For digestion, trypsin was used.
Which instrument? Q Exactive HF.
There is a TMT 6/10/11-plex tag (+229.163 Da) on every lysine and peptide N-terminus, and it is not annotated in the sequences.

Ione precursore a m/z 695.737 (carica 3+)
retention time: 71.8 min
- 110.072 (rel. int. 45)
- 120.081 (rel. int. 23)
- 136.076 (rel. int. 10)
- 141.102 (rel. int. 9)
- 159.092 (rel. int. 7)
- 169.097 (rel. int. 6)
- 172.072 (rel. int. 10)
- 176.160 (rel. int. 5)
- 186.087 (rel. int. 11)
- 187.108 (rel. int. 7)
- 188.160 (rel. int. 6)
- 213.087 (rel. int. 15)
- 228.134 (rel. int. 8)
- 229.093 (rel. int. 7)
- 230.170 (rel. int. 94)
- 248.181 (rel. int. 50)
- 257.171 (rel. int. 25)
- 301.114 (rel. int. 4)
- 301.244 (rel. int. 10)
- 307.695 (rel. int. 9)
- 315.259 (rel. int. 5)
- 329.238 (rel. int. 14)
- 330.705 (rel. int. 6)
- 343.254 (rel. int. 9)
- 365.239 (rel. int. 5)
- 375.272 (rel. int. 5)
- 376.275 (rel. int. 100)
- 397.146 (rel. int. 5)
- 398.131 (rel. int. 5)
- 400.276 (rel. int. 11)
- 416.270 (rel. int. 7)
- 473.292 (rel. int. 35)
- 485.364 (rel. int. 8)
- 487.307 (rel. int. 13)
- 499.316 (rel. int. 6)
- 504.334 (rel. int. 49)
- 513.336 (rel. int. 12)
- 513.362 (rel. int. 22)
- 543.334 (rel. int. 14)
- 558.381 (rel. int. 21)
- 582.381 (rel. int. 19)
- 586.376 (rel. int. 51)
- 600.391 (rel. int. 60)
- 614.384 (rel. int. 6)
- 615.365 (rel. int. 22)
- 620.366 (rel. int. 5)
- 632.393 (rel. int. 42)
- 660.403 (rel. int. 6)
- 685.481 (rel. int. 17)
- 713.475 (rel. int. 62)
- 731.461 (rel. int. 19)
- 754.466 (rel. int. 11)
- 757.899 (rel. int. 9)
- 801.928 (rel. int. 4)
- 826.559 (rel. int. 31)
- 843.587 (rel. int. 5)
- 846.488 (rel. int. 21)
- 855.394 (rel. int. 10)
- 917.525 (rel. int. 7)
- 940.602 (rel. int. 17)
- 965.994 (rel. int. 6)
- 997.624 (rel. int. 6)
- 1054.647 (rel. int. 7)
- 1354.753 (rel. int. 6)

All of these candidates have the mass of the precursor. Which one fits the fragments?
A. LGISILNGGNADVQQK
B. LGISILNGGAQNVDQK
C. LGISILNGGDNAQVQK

A.

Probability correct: 99%
Fragment annotation:
172.07	internal NG
186.09	internal NA
228.13	internal LN
229.09	internal NGG
230.17	cleaved tag
301.11	internal NAD
315.26	a1
343.25	b1
376.28	y1
400.28	b2
485.36	a3
487.31	y2-NH3
504.33	y2
513.36	b3
582.38	b4-H2O
600.39	b4
614.38	y3-H2O
615.37	y3-NH3
632.39	y3
685.48	a5
713.48	b5
731.46	y4
826.56	b6
846.49	y5
917.53	y6
940.60	b7
997.62	b8
1054.65	b9
1354.75	b12